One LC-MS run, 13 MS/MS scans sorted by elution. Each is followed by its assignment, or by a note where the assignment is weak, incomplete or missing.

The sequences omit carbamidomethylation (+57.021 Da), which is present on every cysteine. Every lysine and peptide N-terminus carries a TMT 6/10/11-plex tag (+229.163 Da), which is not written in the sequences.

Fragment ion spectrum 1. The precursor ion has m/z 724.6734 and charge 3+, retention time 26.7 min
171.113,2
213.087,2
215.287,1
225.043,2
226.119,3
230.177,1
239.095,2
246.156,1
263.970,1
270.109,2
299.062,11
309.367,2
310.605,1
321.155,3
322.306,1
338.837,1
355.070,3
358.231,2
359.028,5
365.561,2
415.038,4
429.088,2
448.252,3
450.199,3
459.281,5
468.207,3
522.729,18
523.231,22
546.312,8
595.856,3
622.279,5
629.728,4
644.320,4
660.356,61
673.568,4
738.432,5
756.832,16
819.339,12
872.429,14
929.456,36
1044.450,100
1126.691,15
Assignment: no confident match

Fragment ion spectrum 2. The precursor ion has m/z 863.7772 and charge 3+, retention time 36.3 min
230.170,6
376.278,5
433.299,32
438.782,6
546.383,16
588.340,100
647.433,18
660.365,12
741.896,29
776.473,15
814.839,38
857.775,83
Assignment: TTKSPSDSGYSY[+79.9663]ETIGK at M+1
ID confidence: tentative, 45%
Other candidates: TTKSPSDSGY[+79.9663]SYETIGK at M+1 - speculative, 35%; TTKSPSDSGYS[+79.9663]YETIGK at M+1 - speculative, 15%
Organism: Homo sapiens
Fragment ions, assuming the first:
whole tag	230.170
y1	376.278
y2	433.299
b4^2	438.782
y3	546.383
b7^2	588.340
y4	647.433
b9^2	660.365
b10^2	741.896
y5	776.473
parent-NH3^3	857.775

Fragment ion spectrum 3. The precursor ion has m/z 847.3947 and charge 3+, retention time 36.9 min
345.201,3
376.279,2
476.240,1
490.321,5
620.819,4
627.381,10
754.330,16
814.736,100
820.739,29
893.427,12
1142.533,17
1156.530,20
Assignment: DMYDKEY[+79.9663]Y[+79.9663]SVHNK at M+1
ID confidence: fair, 75%
Other candidates: DMYDKEY[+79.9663]YS[+79.9663]VHNK at M+1 - speculative, 15%; DMYDKEYY[+79.9663]S[+79.9663]VHNK at M+1 - speculative, 10%
Organism: Homo sapiens
Fragment ions, assuming the first:
b1	345.201
y1	376.279
b2	476.240
y2	490.321
b6^2	620.819
y3	627.381
b4	754.330
y9^2	893.427

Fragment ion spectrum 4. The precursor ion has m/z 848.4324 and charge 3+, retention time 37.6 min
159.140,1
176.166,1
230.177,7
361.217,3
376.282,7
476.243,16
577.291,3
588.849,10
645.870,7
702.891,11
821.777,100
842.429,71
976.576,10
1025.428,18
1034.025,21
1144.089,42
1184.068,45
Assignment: MDTCSSNLNNSIY[+79.9663]KK at M+1
ID confidence: good, 95%
Molecular formula: C96[13C]12H180N24[15N]3O36PS2
Monoisotopic mass: 2541.2577 Da
Organism: Homo sapiens
Order not fixed by the main ion series: C4-N7, S11-I12, Y13-K14
Fragment ions:
b1	361.217
y1	376.282
b2	476.243
b3	577.291
y5^2	588.849
y6^2	645.870
y7^2	702.891
parent-NH3^3	842.429
y3	976.576
b7	1025.428
y13^2	1034.025

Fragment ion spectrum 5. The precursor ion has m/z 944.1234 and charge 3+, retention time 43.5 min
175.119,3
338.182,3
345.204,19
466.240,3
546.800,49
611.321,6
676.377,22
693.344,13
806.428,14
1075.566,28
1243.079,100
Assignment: N[+0.9840]NY[+79.9663]ALNTTATYAEPYRPIQYR at M+1
ID confidence: good, 85%
Other candidates: another sequence or form - speculative, 15%
Molecular formula: C121[13C]4H187N31[15N]O41P
Monoisotopic mass: 2828.3374 Da
Organism: Homo sapiens
Order not fixed by the main ion series: N2-A12, P14-R16, P17-I18
Fragment ions:
y1	175.119
y2	338.182
y3	466.240
y8^2	546.800
y9^2	611.321
y5	676.377
y8-NH3	1075.566
y20^2	1243.079

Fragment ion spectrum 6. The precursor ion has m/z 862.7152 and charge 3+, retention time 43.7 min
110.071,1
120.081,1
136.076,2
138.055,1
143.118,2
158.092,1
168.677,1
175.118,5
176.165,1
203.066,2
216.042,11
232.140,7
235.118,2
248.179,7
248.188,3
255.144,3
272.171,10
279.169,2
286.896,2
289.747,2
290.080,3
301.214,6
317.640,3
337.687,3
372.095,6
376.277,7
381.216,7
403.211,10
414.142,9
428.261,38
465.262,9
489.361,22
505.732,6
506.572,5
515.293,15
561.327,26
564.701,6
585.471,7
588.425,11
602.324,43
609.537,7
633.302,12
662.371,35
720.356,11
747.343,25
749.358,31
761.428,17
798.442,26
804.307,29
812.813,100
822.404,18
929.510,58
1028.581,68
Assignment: APYTCGGDSDQY[+79.9663]VLM[+15.9949]SSPVGR at M+1
ID confidence: good, 85%
Other candidates: another sequence or form - speculative, 15%
Molecular formula: C103[13C]4H167N27[15N]O40PS2
Monoisotopic mass: 2584.1178 Da
Organism: Homo sapiens
Order not fixed by the main ion series: A1-Y3, G6-L14, P18-V19
Fragment ions:
imm Y	136.076
y1-NH3	158.092
y1	175.118
imm Y(ph)	216.042
y2	232.140
y4	428.261
y5	515.293
b3	561.327
y6	602.324
b4	662.371
y7	749.358
y8-CH4SO	798.442
b5	822.404

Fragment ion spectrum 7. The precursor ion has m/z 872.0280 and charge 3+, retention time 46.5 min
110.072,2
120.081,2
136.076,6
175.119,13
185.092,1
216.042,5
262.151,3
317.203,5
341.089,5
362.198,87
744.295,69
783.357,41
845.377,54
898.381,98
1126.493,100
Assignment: SMGYDDLDY[+79.9663]GMMSDYGTARR at M+1
ID confidence: tentative, 60%
Other candidates: SMGYDDLDYGMMSDY[+79.9663]GTARR at M+1 - speculative, 15%; SMGYDDLDYGMMS[+79.9663]DYGTARR at M+1 - speculative, 10%
Organism: Homo sapiens
Fragment ions, assuming the first:
imm Y	136.076
y1	175.119
imm Y(ph)	216.042
b1	317.203
y6^2	362.198
y12^2	744.295
b5	783.357
b6	898.381
b8	1126.493

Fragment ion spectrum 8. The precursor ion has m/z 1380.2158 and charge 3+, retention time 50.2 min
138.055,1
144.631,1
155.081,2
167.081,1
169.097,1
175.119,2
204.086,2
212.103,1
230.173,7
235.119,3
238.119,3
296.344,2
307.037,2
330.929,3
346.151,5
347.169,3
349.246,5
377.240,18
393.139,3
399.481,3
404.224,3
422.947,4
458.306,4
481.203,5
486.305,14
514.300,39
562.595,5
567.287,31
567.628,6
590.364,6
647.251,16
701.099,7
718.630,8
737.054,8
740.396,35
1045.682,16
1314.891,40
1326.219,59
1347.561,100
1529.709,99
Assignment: FHPEPYGLEDDQRSM[+15.9949]GY[+79.9663]DDLDY[+79.9663]GMMSDYGTAR at M+2
ID confidence: speculative, 25%
Other candidates: FHPEPYGLEDDQRSM[+15.9949]GYDDLDY[+79.9663]GMMSDY[+79.9663]GTAR at M+2 - speculative, 10%; another sequence or form - fair, 65%
Fragment ions, assuming the first:
y1	175.119
int HP	235.119
a1	349.246
b1	377.240
y4	404.224
a2	486.305
b2	514.300
y5	567.287
b4	740.396
b11	1529.709

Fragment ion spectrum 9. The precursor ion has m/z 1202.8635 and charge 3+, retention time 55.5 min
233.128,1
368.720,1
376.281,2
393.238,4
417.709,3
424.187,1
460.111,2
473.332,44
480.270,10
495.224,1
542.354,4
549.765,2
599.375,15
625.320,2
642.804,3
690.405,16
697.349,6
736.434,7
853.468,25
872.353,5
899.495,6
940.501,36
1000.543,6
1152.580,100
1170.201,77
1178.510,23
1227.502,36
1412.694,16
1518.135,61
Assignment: YSPIYSPDPYYASESEY[+79.9663]WTYHGS[+79.9663]PK at M+1
ID confidence: tentative, 50%
Other candidates: YSPIYSPDPYY[+79.9663]ASESEYWTYHGS[+79.9663]PK at M+1 - speculative, 20%; YSPIYSPDPYYASES[+79.9663]EYWTYHGS[+79.9663]PK at M+1 - speculative, 15%; YSPIYSPDPY[+79.9663]YASESEYWTYHGS[+79.9663]PK at M+1 - speculative, 5%
Organism: Homo sapiens
Fragment ions, assuming the first:
y5-H3PO4^2	368.720
y1	376.281
b1	393.238
y5^2	417.709
int PYY	424.187
int SEY[+79.9663]	460.111
y2	473.332
b2	480.270
int PYYA	495.224
y3-H3PO4	542.354
y7^2	549.765
y4-H3PO4	599.375
y8^2	642.804
b4	690.405
y4	697.349
y5-H3PO4	736.434
b5	853.468
y11^2	872.353
y6-H3PO4	899.495
b6	940.501
y7-H3PO4	1000.543
b8	1152.580
y17-H3PO4^2	1178.510
y17^2	1227.502
b10	1412.694
b23-H3PO4^2	1518.135

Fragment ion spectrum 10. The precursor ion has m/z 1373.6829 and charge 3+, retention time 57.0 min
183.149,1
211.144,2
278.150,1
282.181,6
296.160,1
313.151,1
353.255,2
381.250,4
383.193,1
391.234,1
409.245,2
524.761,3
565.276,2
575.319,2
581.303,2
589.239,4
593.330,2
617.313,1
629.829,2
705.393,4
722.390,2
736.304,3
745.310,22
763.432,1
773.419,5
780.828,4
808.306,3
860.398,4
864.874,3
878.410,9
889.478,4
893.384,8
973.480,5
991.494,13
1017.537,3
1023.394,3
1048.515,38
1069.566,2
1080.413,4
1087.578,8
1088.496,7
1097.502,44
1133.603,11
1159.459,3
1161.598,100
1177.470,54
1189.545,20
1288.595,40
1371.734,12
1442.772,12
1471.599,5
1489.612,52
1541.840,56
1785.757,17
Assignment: ENSGSSSIGIPIAVPTPSPPTIGPAAPGSAPGSQY[+79.9663]GTMTR at M+2
ID confidence: good, 90%
Molecular formula: C172[13C]4H284N46[15N]O62PS
Monoisotopic mass: 4116.0078 Da
Organism: Homo sapiens
Order not fixed by the main ion series: E1-G4, P11-I12, P15-T16, P17-S18, P19-I22, P24-A25, P27-A30, S33-Q34, G36-R40
Fragment ions:
int IP-CO	183.149
int IP	211.144
int PTP-H2O	278.150
int PIA	282.181
int PTP	296.160
int APGS	313.151
int IGIP	381.250
int PTPS	383.193
int PPTI	409.245
y5	565.276
y10^2	589.239
int PSPPTI	593.330
b4	617.313
y14-H2O^2	736.304
y14^2	745.310
y15^2	780.828
y6	808.306
b7-H2O	860.398
y17^2	864.874
b7	878.410
y18^2	893.384
b8-H2O	973.480
b8	991.494
y8	1023.394
b9	1048.515
y9	1080.413
y22-H2O^2	1088.496
y22^2	1097.502
a10	1133.603
y10-H2O	1159.459
b10	1161.598
y10	1177.470
y24^2	1189.545
y26^2	1288.595
b12	1371.734
b13	1442.772
y14-H2O	1471.599
y14	1489.612
b14	1541.840
y18	1785.757

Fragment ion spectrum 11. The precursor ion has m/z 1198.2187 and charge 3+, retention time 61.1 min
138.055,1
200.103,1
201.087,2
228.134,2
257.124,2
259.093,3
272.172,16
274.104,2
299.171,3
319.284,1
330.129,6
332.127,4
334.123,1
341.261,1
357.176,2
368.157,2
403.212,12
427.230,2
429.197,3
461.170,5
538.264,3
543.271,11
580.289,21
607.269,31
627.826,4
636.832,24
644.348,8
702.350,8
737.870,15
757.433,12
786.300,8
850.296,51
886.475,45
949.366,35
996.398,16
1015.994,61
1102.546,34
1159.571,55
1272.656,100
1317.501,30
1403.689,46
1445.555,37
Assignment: VAEDLESEGLMAEEVQAVQQQEVY[+79.9663]GM[+15.9949]MPR at M+1
ID confidence: fair, 80%
Other candidates: VAEDLESEGLMAEEVQAVQQQEVY[+79.9663]GMM[+15.9949]PR at M+1 - speculative, 10%
Organism: Homo sapiens
Fragment ions, assuming the first:
int QA	200.103
int AE	201.087
int VQ	228.134
int QQ	257.124
int EE	259.093
y2	272.172
int SEG	274.104
int VQA	299.171
int AEE	330.129
int MAE	332.127
int EVQ	357.176
y3	403.212
int QAVQ	427.230
int AEDL	429.197
int MAEE	461.170
y5-CH4SO	543.271
y5	607.269
b4	644.348
b5	757.433
y6-CH4SO	786.300
y6	850.296
b6	886.475
y7	949.366
b8	1102.546
b9	1159.571
b10	1272.656
y10-NH3	1317.501
b11	1403.689
y11-NH3	1445.555

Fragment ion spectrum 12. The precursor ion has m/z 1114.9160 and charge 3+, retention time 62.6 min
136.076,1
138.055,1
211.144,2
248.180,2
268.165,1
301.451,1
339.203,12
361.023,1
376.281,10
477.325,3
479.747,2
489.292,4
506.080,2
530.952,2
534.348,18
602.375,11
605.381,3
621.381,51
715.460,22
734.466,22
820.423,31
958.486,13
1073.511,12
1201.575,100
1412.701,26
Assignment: SATLLY[+79.9663]DQPLQVFTGSSSSSDLISGTK at M+2
ID confidence: good, 85%
Other candidates: another sequence or form - speculative, 15%
Molecular formula: C138[13C]8H237N32[15N]2O52P
Monoisotopic mass: 3339.6893 Da
Organism: Homo sapiens
Order not fixed by the main ion series: S1-T3, P9-L22
Fragment ions:
imm Y	136.076
int PL	211.144
int QPL	339.203
y1	376.281
y2	477.325
b3	489.292
y3	534.348
b4	602.375
y4	621.381
b5	715.460
y5	734.466
b6	958.486
b7	1073.511
b8	1201.575

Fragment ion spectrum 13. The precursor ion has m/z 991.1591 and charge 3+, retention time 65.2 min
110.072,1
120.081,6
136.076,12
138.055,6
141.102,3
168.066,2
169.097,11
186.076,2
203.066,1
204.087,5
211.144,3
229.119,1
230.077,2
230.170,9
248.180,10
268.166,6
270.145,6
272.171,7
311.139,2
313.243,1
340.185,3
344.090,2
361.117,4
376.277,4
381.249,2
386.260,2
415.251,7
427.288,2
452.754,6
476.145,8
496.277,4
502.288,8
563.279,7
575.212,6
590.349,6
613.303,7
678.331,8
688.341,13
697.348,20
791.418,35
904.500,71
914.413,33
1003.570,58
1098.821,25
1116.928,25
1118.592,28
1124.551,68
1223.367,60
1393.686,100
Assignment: EFGDLLVDNMDVPATPLSAY[+79.9663]QIPR at M+1
ID confidence: good, 90%
Molecular formula: C127[13C]4H206N30[15N]O43PS
Monoisotopic mass: 2969.4449 Da
Organism: Homo sapiens
Order not fixed by the main ion series: E1-D4, N9-V12, P13-A14, P16-L17, S18-I22, P23-R24
Fragment ions:
imm F	120.081
imm Y	136.076
int PA-CO	141.102
int PA	169.097
int PL	211.144
int DL	229.119
int DN	230.077
whole tag	230.170
int VPA	268.166
int PAT	270.145
y2	272.171
int DNM	361.117
int DNMD	476.145
y10^2	613.303
b4	678.331
y12-H2O^2	688.341
y12^2	697.348
b5	791.418
b6	904.500
y7	914.413
b7	1003.570
b8	1118.592
y9	1124.551
y12	1393.686

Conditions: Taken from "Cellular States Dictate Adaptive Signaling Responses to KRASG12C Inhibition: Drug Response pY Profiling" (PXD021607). Sample species: Homo sapiens. Recorded for this sample: material: KRAS G12C lung cancer cell lines; genotype: KRAS G12C; extract: phosphotyrosine peptide enrichment (anti-pY-1000 and IMAC). Protease for the digest: trypsin. The spectra were recorded on Q Exactive.